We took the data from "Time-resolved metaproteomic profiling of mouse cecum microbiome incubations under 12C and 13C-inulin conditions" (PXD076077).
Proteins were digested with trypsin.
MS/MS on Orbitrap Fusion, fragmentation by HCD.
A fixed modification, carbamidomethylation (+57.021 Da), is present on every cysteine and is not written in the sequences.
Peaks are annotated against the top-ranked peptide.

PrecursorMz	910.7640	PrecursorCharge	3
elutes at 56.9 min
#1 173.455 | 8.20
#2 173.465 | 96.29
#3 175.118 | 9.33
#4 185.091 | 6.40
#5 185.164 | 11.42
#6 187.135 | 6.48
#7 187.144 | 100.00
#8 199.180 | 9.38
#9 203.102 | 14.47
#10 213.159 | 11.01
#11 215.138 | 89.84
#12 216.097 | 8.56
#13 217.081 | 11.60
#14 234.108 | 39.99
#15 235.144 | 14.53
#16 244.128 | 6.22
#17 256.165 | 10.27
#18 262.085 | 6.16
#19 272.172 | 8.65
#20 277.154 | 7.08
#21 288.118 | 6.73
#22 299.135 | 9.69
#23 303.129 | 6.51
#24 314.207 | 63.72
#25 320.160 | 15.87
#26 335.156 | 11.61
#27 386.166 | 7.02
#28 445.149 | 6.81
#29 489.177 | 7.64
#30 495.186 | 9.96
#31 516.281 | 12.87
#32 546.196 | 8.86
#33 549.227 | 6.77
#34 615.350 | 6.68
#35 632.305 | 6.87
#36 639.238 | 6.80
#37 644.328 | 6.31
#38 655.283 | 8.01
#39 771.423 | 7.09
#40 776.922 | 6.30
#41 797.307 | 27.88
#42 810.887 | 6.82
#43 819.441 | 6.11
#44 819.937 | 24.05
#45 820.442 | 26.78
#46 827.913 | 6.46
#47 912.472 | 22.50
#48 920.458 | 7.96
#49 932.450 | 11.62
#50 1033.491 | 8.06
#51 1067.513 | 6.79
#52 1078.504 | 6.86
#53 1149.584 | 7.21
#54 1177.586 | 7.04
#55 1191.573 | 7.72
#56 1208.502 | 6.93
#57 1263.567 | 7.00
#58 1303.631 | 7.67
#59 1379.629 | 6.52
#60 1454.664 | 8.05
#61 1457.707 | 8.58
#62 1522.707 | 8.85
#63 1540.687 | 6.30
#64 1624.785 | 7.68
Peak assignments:
m/z 234.11: y2
m/z 335.16: y3
m/z 495.19: y4
m/z 639.24: y6
m/z 797.31: y8
m/z 215.14: b2
m/z 314.21: b3
m/z 1078.50: b10
m/z 216.10: y2-H2O
m/z 217.08: y2-NH3
m/z 516.28: b5-H2O
m/z 615.35: b6-H2O
m/z 187.14: a2
m/z 185.09: int(TT-H2O)
m/z 185.16: int(IV-CO)
m/z 203.10: int(TT)
m/z 213.16: int(IV)
m/z 244.13: int(DK)
m/z 262.09: int(CT)
m/z 288.12: int(TAD)
m/z 303.13: int(SAGS)
m/z 320.16: int(VYG)
m/z 386.17: int(GVND)
Sequence: TIVYGVNDDTLTADDKIVSAGSCTTN
Certainty: probable
Share of listed intensity explained: 51% | Cleavages seen: 8 of 25 | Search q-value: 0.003 | Precursor neutral mass: 2729.270 Da | Termini: one end was not made by the enzyme | Stretches of unproven order: T1-I2, Y4-T10, L11-V18, S19-A20, G21-S22, T25-N26